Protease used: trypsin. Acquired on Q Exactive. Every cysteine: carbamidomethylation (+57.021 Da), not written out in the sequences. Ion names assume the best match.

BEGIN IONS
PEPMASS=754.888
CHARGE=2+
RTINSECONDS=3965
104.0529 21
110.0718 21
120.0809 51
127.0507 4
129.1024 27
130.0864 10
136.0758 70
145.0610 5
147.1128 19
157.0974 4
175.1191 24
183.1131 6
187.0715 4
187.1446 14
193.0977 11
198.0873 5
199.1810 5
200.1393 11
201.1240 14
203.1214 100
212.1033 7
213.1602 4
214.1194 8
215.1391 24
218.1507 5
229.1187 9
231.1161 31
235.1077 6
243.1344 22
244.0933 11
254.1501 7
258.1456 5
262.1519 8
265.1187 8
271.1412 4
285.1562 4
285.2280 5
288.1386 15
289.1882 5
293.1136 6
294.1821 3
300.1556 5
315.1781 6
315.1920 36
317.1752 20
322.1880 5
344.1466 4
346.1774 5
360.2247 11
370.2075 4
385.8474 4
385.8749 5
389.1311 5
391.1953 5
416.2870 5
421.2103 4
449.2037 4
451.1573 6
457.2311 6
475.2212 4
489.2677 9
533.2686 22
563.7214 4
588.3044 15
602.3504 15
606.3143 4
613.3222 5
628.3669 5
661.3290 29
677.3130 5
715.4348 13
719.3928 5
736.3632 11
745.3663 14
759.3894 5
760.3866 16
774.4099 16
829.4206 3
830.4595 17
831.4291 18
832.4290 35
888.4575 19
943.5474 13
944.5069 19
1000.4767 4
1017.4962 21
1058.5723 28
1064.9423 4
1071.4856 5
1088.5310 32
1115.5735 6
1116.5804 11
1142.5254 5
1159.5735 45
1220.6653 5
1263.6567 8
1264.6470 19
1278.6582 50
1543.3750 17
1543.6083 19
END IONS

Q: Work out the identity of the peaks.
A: Imm-M (104.0529); y1-H2O (129.1024); y1-NH3 (130.0864); Imm-Y (136.0758); y1 (147.1128); y2-H2O (200.1393); y2-NH3 (201.1240); a2 (203.1214); internal-AAA (214.1194); y2 (218.1507); b2 (231.1161); b3 (288.1386); y3 (289.1882); internal-DID (344.1466); y4 (360.2247); internal-GYDI (449.2037); internal-DIDL (457.2311); y5 (489.2677); y6 (602.3504); y7 (715.4348); y8 (830.4595); y9 (943.5474); y10 (1058.5723); y12 (1278.6582)

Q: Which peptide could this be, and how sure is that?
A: MVGYDIDLLEAAAK (prob. 0.99)

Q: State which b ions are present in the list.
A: b2 and b3.

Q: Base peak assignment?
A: That peak, m/z 203.1214, is a2: the first 2 residues (MV), charge 1+, minus CO.

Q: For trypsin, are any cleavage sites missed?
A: There are none.